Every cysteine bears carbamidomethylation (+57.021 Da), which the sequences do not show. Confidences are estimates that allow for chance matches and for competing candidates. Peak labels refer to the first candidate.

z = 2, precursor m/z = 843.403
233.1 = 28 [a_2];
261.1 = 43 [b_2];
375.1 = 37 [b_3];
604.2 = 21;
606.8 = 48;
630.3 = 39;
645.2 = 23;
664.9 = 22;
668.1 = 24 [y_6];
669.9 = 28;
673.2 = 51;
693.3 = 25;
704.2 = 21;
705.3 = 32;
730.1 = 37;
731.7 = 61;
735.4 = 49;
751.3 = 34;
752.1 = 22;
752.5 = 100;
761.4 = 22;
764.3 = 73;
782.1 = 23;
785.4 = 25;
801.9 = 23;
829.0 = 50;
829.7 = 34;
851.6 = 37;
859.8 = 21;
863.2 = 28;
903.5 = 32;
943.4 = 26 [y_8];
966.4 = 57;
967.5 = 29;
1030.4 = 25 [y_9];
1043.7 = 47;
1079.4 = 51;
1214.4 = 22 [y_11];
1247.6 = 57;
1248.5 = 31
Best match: M(ox)INPALSQFGTTM(ox)SR
Estimated confidence: 90%
PTMs: oxidation on M1 and oxidation on M13 | Chemical formula: C70H116N20O24S2 | Matched intensity: 14% | Bonds covered: 6 of 14 | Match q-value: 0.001 | Protein: Aminotransferase (Tery_3688, Q10YC5) | Location: 1-15 | Measured neutral mass: 1684.791 Da | Order not shown by the fragments: M1-I2, A5-L6, Q8-F9, G10-R15

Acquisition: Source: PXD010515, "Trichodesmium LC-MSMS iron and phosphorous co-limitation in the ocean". Sample origin: Trichodesmium erythraeum IMS101. Experimental condition: strain: IMS101. Protease used: trypsin. MS/MS acquired on Orbitrap Fusion. Fragments were measured at unit resolution, so match them within 0.5 m/z.